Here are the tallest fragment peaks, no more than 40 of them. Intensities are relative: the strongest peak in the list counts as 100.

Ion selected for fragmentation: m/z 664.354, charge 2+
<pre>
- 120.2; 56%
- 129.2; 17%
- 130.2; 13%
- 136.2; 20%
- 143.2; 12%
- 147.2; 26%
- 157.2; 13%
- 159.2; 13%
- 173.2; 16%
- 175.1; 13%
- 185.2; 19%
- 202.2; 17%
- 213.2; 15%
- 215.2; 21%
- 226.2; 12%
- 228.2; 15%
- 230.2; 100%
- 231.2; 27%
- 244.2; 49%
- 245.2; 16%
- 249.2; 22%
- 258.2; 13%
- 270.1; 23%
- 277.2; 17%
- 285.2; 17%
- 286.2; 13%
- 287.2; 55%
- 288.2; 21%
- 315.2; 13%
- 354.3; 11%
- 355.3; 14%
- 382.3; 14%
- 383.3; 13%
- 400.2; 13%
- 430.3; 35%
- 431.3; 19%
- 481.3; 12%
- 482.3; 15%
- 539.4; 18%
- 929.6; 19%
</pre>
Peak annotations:
- 147.2: y1 +K
- 244.2: y2 +P
- 430.3: y3 +W
- 230.2: b2 +ND
- 287.2: b3 +G
- 400.2: b4 +I
- 129.2: y1-18
- 226.2: y2-18
- 270.1: b3-17
- 382.3: b4-18
- 202.2: a2
- 159.2: Imm-W
ID: NDGIAINTVWPK 99%
Bond coverage: 6 of 11; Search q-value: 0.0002; Neutral mass: 1326.693 Da

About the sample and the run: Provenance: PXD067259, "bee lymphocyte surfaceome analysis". The biological source of the sample is Apis mellifera. Hemolymph hemocytes pelleted, washed with EDTA-DPBS or EDTA-ABC, cell-surface shaving with trypsin 1 h at 37°C, supernatant further digested 16 h, Omix tip cleanup; nano LC (uPAC column) on Orbitrap Exploris 240, 60 min DDA shotgun. Sample details: material: hemocytes; extract: cell-surface tryptic shaving peptides. The sample was digested using trypsin. The peptide ions were fragmented by HCD; the mass spectrometer was Orbitrap Exploris 240. Expect fragment mass errors of up to 0.5 m/z.